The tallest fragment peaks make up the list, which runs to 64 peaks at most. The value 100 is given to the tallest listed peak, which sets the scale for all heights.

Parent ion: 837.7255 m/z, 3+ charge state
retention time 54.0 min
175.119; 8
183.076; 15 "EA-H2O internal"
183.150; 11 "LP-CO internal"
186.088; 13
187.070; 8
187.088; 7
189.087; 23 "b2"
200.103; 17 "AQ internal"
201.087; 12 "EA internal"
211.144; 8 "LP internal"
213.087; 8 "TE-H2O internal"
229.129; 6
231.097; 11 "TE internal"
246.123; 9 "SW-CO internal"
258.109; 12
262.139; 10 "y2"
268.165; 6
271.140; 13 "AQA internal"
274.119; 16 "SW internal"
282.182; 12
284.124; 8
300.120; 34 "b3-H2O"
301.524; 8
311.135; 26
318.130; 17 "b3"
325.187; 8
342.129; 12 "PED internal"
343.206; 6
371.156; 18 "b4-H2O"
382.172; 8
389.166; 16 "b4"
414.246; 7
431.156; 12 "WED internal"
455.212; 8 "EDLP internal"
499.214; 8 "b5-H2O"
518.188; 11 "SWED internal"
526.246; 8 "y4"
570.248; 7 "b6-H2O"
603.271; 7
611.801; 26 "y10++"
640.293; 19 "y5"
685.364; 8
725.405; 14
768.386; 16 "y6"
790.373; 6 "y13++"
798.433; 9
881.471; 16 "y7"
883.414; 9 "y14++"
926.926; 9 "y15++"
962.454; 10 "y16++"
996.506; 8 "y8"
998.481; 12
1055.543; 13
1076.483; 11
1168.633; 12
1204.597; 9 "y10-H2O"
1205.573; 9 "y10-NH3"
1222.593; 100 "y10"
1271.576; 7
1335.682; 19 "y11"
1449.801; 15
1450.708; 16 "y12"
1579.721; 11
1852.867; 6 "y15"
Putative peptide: STEAQAASWEDLPEDIKNTYDK
Estimated confidence: 0.99
Mods: none
Molecular formula: C108H163N27O42
Error: +3.9 ppm
Matched intensity: 69%
Cleavages seen: 16 of 21
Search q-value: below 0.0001

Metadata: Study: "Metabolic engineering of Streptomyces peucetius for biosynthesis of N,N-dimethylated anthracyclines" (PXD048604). Sample species: Streptomyces peucetius subsp. caesius. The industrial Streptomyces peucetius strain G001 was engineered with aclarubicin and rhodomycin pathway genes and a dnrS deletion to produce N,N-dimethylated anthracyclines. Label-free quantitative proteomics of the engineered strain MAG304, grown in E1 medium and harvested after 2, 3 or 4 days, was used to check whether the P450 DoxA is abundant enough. Cleavage enzyme: trypsin. Which instrument and fragmentation? Q Exactive HF and HCD.